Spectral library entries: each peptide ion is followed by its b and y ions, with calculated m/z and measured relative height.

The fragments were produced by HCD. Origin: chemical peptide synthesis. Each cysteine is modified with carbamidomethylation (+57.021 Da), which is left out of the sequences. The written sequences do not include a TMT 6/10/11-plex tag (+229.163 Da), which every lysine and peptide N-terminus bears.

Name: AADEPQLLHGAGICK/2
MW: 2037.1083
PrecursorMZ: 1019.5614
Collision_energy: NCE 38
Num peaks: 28
301.207 24 b1
372.244 13 b2
376.276 19 y1
486.268 11 y7(2+)
487.271 100 b3
536.306 30 y2
616.314 55 b4
631.341 3 b10(2+)
649.390 6 y3
695.370 5 b12(2+)
706.412 21 y4
711.908 3 y11(2+)
713.367 6 b5
776.429 2 y12(2+)
777.449 16 y5
834.471 63 y6
841.425 40 b6
954.509 36 b7
971.529 45 y7
1067.593 23 b8
1084.614 14 y8
1197.698 8 y9
1204.652 6 b9
1261.674 4 b10
1389.732 3 b12
1422.809 13 y11
1551.851 3 y12
1666.878 2 y13

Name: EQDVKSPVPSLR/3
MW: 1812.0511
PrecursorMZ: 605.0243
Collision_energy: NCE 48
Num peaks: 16
175.119 81 y1
288.203 9 y2
359.213 35 b1
375.235 4 y3
472.288 32 y4
487.271 18 b2
529.816 23 b5(2+)
571.356 4 y5
573.332 19 b6(2+)
602.298 100 b3
606.387 6 y9(2+)
621.858 3 b7(2+)
668.409 20 y6
671.393 6 b8(2+)
701.367 17 b4
755.441 13 y7

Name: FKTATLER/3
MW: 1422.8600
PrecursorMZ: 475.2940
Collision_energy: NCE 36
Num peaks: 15
175.119 100 y1
304.162 2 y2
367.752 6 b2(2+)
377.239 4 b1
417.246 3 y3
418.276 7 b3(2+)
453.794 21 b4(2+)
504.318 50 b5(2+)
518.293 5 y4
524.322 12 y7(2+)
560.860 24 b6(2+)
589.330 7 y5
625.381 37 b7(2+)
690.378 7 y6
1007.629 2 b5